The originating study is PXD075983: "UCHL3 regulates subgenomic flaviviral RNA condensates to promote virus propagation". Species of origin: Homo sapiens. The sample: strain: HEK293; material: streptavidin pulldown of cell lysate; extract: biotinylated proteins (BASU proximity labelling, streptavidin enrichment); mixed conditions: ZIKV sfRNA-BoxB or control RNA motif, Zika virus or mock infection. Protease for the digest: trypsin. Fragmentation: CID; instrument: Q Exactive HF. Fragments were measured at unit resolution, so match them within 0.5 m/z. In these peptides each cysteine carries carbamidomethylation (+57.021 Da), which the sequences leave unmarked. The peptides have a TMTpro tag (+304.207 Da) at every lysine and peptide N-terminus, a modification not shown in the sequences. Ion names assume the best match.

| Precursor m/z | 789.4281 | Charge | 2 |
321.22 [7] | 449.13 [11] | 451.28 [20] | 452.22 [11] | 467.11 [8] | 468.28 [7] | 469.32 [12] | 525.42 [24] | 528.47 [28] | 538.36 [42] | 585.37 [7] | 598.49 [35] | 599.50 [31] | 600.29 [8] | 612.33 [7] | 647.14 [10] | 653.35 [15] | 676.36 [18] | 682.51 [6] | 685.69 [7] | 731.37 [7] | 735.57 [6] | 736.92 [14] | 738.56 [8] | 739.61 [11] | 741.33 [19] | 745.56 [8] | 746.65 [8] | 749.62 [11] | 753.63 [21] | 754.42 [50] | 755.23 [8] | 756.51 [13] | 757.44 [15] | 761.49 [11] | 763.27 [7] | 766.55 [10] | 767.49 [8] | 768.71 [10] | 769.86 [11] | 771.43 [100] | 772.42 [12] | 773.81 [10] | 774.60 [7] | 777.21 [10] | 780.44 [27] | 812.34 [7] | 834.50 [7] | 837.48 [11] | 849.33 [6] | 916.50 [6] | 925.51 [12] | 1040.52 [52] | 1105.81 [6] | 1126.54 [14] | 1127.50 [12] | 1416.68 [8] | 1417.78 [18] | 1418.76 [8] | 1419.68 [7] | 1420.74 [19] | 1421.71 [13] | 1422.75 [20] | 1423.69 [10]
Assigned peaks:
  451.28 y(1)
  538.36 y(2)
  653.35 y(3)
  766.55 y(4)
  837.48 y(5)
  1126.54 y(7)
  452.22 b(1)
  612.33 b(2)
  741.33 b(3)
  812.34 b(4)
  925.51 b(5)
  1040.52 b(6)
  780.44 precursor-H2O++
Potential peptides: {"FCEALDSK": "99%"}
Modified residues: only the fixed ones; Molecular formula: C57[13C]14H114N12[15N]4O21S; Bonds covered: 7 of 7; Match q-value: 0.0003; From protein: Adhesion G protein-coupled receptor L2 (ADGRL2, O95490); Position in protein: 468-475; Protein's organism: Homo sapiens; Order not fixed by the main ion series: none